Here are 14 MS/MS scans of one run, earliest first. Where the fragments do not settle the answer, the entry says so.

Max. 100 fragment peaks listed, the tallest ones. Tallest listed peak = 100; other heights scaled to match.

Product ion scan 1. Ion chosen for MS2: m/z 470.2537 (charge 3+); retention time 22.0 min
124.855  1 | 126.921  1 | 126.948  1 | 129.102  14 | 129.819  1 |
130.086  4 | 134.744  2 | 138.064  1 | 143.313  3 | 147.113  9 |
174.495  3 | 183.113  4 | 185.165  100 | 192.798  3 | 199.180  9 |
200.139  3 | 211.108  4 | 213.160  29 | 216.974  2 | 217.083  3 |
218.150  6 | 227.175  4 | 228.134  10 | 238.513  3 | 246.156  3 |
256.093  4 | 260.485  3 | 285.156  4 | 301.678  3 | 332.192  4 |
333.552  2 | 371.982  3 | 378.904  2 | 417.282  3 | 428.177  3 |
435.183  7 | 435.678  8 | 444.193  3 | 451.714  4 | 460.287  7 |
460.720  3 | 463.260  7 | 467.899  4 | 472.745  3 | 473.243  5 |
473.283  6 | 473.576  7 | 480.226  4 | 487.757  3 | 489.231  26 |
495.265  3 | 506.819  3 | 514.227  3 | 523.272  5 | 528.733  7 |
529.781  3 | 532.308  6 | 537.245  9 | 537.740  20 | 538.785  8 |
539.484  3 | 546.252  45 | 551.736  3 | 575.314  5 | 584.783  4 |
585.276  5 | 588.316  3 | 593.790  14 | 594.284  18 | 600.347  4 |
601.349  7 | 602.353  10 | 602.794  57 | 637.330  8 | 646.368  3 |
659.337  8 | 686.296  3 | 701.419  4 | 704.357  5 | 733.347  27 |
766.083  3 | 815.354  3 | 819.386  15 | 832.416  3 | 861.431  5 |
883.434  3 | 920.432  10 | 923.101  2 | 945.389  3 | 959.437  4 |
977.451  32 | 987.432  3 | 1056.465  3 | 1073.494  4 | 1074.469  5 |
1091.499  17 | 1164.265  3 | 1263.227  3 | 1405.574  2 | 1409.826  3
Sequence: not identified

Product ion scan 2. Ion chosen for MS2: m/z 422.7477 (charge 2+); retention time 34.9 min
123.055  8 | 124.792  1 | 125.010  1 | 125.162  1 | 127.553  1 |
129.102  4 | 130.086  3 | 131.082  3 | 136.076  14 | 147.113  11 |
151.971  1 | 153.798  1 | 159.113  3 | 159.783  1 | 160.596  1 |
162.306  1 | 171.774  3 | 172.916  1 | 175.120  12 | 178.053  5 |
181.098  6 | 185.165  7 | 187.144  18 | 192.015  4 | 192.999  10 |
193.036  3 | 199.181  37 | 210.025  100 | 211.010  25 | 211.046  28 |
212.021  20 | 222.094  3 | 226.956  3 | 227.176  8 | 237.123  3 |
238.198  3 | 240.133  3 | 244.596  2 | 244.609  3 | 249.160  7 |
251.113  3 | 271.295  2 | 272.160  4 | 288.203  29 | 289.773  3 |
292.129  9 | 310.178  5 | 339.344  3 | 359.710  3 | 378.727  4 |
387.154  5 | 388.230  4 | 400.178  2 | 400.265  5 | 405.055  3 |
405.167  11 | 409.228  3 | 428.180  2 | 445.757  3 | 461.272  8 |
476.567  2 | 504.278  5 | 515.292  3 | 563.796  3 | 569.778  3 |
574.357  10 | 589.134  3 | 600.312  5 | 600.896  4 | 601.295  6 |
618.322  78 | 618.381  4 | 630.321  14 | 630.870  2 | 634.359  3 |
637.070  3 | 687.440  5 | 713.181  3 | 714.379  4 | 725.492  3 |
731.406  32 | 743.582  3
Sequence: ILNTDLR (confidence 85%)
Mass error: -0.7 ppm
Explained intensity: 32%
Bond coverage: 5 of 6
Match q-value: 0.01
Organism: Dehalococcoides mccartyi
Fragment ions: y1 (175.120), a2 (199.181), b2 (227.176), y2 (288.203), y4 (504.278), y5-H2O (600.312), y5-NH3 (601.295), y5 (618.322), y6-NH3 (714.379), y6 (731.406)
Probably co-isolated: SALIGVTGK [z=2] - y1 (147.113), b3 (272.160), y5 (461.272), y6 (574.357), y7 (687.440)

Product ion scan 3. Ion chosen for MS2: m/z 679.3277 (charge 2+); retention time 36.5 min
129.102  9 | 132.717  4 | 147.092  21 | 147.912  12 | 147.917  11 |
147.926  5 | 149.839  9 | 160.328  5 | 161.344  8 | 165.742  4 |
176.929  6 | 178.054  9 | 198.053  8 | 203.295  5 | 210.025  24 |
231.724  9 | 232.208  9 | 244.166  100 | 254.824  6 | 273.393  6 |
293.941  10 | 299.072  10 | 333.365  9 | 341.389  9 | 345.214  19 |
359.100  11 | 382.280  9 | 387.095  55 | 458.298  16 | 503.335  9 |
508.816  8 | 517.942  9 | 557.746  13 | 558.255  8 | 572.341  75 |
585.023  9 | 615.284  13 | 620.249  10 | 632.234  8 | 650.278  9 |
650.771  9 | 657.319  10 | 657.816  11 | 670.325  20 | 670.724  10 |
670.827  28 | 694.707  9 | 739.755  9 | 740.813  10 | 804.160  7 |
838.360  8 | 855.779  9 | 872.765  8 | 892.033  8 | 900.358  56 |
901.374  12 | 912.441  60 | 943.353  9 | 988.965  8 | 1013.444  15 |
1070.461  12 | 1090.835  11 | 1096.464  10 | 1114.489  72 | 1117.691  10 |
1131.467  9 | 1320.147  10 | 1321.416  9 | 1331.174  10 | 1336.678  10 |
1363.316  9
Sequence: not identified

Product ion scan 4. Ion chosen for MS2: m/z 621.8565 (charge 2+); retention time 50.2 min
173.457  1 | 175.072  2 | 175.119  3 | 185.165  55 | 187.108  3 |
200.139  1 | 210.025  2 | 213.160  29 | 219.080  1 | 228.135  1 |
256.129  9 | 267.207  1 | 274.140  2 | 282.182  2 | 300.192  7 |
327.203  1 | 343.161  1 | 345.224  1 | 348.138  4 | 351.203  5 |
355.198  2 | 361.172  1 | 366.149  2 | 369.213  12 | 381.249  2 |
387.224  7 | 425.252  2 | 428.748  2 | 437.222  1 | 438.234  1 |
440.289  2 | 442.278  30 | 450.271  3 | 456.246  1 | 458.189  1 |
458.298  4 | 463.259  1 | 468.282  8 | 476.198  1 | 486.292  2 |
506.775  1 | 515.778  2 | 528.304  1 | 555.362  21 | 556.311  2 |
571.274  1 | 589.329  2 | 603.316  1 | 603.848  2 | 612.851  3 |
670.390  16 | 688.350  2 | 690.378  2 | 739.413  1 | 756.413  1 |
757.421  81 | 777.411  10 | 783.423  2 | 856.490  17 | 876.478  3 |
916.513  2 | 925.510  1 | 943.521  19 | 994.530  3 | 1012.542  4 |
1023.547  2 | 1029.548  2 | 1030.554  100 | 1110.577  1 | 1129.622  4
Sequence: no confident match

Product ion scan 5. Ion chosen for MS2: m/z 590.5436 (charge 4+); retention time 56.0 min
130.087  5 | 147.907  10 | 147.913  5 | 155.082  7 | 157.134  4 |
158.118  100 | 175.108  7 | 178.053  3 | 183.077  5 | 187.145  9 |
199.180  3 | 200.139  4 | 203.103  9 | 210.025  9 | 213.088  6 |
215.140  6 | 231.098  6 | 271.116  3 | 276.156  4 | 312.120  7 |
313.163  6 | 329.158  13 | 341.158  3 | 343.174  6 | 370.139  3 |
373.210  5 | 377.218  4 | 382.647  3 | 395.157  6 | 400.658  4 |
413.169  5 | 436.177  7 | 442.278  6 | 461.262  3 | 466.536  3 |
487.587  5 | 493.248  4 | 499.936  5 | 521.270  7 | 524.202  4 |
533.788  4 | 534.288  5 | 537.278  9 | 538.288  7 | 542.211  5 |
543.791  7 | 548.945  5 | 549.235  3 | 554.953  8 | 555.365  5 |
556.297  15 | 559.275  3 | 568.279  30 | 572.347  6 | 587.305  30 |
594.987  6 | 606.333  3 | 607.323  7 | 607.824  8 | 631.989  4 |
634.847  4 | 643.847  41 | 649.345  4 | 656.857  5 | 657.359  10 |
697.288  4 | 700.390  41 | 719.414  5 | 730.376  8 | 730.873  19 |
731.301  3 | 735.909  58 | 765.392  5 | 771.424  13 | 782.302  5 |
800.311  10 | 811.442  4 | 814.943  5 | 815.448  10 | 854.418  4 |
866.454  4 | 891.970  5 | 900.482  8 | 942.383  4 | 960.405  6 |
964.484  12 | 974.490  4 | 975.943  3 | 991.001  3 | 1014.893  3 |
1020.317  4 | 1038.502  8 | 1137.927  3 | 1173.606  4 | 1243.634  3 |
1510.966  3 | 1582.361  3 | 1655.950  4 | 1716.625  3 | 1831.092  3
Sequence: EAETEGNSAALLSFNHANKVEK (confidence 90%)
Mass error: +0.1 ppm
Explained intensity: 33%
Bond coverage: 9 of 21
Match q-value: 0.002
Organism: Dehalococcoides mccartyi
Fragment ions: y1-NH3 (130.087), b2-H2O (183.077), y2 (276.156), b3-H2O (312.120), b4-H2O (413.169), b5-H2O (542.211), y9++ (543.791), y10++ (587.305), y11-H2O++ (634.847), y11++ (643.847), y12++ (700.390), y13++ (735.909), y14++ (771.424), b8-H2O (800.311), y15++ (814.943), y15++ 13C (815.448), y17-NH3++ (891.970), y17++ (900.482), b10-H2O (942.383), y10 (1173.606)

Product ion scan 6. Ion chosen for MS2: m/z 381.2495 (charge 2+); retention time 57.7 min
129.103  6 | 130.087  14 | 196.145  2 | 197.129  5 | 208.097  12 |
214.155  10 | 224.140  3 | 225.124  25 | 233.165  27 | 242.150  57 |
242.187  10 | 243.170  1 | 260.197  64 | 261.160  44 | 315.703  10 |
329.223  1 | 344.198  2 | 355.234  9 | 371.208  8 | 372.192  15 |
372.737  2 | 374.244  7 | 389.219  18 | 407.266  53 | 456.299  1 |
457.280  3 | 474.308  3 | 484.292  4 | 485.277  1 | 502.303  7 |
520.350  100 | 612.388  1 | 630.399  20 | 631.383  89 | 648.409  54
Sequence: GIAFLLK (confidence 30%)
Fragment ions: y1-H2O (129.103), y1-NH3 (130.087), a3 (214.155), b3-H2O (224.140), int(FL-CO) (233.165), b3 (242.150), y2-H2O (242.187), y2-NH3 (243.170), y2 (260.197), int(FL) (261.160), b4-H2O (371.208), precursor-NH3++ (372.737), int(FLL) (374.244), b4 (389.219), a5 (474.308), b5-H2O (484.292), b5 (502.303), y4 (520.350)

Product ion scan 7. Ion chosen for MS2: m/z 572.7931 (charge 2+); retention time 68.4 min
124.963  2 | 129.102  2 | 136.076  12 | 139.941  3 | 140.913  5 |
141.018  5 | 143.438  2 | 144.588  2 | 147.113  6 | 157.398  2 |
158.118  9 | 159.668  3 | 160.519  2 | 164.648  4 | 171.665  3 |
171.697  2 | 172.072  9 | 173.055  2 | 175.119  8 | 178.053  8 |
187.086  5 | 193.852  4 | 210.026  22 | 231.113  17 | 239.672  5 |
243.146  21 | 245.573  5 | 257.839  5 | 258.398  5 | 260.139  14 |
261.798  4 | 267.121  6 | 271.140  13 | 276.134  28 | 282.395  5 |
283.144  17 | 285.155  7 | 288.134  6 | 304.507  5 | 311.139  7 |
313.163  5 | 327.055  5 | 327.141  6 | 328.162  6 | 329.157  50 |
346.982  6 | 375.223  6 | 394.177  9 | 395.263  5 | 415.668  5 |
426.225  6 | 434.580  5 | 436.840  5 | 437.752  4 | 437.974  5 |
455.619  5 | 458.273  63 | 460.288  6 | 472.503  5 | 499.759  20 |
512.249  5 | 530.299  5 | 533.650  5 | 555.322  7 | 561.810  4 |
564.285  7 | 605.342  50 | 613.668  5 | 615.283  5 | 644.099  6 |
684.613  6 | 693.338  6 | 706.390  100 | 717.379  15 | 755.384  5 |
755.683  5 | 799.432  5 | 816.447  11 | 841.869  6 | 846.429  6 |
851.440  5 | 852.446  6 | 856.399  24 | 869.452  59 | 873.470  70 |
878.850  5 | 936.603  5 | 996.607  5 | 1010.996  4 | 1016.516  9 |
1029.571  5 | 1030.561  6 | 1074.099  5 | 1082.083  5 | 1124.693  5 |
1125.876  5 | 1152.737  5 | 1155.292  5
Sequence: GAFYTFPSVR (confidence 95%)
Mass error: +0.3 ppm
Explained intensity: 37%
Bond coverage: 6 of 9
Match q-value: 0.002
Organism: Dehalococcoides mccartyi
Fragment ions: Imm-Y (136.076), y1 (175.119), b3 (276.134), y7-H2O++ (426.225), y4 (458.273), y8-H2O++ (499.759), precursor-NH3++ (564.285), y5 (605.342), y6 (706.390), y7-H2O (851.440), y7-H2O 13C (852.446), y7 (869.452), y8 (1016.516)

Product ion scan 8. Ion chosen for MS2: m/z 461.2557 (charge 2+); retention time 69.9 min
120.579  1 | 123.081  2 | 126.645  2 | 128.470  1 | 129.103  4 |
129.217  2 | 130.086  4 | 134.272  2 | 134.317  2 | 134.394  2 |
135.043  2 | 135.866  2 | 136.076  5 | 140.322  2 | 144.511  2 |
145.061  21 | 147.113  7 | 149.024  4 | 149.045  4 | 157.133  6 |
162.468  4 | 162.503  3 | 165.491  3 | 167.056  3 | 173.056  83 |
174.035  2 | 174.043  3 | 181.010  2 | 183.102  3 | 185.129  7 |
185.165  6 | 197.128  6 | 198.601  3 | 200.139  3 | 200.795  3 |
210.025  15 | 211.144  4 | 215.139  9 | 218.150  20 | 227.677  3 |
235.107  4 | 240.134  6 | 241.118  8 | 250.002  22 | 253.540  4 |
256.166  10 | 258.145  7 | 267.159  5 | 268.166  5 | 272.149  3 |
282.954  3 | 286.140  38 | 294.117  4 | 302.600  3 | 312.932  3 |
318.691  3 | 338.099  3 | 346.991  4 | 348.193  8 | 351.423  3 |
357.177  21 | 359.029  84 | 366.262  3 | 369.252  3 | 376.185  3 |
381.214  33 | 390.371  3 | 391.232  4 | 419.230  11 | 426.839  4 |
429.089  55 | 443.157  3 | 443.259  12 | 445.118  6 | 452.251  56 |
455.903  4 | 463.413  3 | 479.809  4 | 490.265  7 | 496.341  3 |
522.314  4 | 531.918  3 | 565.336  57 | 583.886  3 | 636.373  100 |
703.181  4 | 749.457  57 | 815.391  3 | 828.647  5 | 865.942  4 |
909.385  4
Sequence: not identified

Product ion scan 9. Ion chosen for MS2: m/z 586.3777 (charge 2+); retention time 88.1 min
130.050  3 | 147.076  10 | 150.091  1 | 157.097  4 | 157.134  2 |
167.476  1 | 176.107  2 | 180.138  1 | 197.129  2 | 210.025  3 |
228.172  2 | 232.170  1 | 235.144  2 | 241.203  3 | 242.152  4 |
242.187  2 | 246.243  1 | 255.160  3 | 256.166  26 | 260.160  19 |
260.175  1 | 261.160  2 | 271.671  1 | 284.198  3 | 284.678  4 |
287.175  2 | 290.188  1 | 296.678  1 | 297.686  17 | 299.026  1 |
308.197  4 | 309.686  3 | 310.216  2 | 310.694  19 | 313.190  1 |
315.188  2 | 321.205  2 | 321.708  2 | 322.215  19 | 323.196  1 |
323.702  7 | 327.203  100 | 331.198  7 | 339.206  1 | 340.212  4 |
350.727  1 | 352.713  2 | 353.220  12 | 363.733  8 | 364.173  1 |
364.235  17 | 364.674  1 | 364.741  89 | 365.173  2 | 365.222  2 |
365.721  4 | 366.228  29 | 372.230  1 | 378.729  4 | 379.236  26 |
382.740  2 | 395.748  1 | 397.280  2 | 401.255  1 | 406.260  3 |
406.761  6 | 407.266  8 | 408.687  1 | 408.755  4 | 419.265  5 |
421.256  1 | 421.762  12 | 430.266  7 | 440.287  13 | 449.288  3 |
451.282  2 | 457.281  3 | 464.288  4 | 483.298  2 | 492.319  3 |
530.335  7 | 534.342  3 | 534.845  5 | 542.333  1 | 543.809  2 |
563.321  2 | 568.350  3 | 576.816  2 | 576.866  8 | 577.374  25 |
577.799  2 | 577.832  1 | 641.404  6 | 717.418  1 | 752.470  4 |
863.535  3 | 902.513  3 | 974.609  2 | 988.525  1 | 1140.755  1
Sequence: unassigned

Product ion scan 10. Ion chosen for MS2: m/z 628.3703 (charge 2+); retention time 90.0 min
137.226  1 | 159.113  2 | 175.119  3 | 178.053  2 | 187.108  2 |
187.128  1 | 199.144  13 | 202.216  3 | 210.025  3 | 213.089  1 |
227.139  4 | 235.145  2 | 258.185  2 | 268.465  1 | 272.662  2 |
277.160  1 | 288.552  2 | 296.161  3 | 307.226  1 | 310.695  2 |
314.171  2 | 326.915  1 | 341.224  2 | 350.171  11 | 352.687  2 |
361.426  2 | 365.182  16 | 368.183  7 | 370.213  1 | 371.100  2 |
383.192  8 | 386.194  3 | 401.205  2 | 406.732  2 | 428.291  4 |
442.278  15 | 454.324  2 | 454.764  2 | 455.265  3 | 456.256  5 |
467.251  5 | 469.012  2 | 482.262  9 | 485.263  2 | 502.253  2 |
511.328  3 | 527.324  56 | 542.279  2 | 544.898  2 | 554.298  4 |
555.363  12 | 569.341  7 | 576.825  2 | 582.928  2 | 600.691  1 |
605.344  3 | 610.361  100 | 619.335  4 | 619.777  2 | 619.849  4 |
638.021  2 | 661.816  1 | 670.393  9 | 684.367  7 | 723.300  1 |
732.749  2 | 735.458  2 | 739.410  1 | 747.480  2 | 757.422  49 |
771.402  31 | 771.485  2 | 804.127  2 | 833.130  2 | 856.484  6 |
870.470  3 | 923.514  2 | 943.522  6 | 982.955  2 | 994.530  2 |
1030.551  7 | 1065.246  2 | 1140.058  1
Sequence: not identified

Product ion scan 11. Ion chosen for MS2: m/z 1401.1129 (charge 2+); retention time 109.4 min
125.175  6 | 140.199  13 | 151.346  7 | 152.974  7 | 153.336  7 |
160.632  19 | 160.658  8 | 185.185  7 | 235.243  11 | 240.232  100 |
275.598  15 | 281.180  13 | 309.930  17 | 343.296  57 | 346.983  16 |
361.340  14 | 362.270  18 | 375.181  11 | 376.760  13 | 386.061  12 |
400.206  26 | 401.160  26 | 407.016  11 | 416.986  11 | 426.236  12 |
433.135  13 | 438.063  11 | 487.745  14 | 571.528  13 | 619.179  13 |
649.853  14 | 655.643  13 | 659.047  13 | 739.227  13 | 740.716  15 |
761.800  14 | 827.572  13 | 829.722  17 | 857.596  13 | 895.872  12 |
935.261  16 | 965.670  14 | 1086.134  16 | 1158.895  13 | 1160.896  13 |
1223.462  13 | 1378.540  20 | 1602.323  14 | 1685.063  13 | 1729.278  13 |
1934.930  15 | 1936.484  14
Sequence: unassigned

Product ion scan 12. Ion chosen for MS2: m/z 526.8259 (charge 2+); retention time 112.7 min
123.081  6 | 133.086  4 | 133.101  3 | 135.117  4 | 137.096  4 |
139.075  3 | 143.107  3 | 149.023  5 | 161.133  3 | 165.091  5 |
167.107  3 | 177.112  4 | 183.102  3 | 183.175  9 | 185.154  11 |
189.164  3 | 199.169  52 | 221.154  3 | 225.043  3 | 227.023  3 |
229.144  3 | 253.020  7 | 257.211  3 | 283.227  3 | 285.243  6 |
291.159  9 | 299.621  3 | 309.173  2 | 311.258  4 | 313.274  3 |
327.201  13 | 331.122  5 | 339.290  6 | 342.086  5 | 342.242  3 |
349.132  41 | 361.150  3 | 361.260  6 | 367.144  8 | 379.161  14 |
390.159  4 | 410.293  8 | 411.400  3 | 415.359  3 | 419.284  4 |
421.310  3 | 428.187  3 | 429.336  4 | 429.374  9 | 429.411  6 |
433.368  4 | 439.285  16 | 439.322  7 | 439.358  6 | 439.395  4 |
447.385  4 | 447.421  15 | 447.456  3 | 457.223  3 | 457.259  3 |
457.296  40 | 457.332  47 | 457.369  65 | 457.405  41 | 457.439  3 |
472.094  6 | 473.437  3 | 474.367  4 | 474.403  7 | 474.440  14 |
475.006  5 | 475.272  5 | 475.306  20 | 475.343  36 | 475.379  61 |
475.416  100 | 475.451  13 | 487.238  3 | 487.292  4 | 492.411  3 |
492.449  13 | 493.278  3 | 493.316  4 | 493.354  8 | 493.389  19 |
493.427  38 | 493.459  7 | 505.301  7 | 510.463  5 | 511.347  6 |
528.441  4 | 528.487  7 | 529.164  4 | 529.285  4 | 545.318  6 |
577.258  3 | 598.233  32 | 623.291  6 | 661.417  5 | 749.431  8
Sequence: no reliable match

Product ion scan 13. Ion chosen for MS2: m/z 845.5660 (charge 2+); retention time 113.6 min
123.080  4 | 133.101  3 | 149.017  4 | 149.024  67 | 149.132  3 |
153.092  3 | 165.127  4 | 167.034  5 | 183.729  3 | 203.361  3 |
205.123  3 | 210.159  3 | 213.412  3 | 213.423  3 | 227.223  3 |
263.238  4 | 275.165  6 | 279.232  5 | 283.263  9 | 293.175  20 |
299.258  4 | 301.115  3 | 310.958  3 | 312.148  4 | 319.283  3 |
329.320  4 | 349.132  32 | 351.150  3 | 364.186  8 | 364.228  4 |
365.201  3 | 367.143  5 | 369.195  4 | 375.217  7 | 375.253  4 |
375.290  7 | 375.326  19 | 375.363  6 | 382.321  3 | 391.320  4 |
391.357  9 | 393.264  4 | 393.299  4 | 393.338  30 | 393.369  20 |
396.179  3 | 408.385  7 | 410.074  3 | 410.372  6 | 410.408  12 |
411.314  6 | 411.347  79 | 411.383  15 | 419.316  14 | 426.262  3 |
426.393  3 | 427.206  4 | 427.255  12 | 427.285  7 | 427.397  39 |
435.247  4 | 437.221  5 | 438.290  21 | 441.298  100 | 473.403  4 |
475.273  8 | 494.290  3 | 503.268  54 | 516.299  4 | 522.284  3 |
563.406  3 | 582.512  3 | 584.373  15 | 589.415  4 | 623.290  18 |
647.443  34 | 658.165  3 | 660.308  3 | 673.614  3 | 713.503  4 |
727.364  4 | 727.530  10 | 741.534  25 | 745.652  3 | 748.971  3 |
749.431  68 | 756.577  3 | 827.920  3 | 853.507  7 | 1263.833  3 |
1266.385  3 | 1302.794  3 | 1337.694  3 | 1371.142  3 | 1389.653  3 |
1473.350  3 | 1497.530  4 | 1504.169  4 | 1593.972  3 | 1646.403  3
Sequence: none found

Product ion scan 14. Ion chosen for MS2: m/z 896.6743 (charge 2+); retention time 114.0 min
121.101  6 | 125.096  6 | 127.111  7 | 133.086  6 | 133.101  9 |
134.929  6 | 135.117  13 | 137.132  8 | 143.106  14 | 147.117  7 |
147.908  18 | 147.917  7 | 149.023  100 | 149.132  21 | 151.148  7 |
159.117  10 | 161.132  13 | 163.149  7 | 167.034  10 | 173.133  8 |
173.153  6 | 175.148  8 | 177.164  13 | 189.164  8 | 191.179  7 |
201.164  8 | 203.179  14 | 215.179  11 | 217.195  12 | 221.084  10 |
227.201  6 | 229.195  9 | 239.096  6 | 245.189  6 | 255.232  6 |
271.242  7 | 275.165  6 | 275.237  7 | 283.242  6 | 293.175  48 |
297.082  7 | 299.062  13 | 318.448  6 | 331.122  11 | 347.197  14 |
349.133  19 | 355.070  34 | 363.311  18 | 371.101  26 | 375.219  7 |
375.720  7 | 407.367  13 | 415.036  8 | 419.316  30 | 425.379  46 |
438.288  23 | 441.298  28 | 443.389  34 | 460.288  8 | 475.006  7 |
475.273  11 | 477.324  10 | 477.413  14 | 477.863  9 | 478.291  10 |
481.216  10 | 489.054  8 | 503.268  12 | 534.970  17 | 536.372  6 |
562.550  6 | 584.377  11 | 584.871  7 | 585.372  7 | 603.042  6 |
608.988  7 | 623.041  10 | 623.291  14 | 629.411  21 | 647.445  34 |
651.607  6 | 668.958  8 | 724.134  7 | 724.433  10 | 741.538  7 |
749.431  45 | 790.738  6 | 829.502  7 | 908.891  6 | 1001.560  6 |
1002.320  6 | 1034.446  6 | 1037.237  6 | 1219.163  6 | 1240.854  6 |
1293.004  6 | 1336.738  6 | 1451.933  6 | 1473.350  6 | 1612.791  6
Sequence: no peptide assigned

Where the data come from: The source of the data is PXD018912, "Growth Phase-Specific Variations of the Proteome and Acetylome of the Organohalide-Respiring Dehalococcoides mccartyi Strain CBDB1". Origin (species): Dehalococcoides mccartyi CBDB1. Sample details: strain: CBDB1; material: cells; medium: carbonate-buffered synthetic medium with acetate, hydrogen and 1,2,3-trichlorobenzene. The proteins were cleaved with trypsin.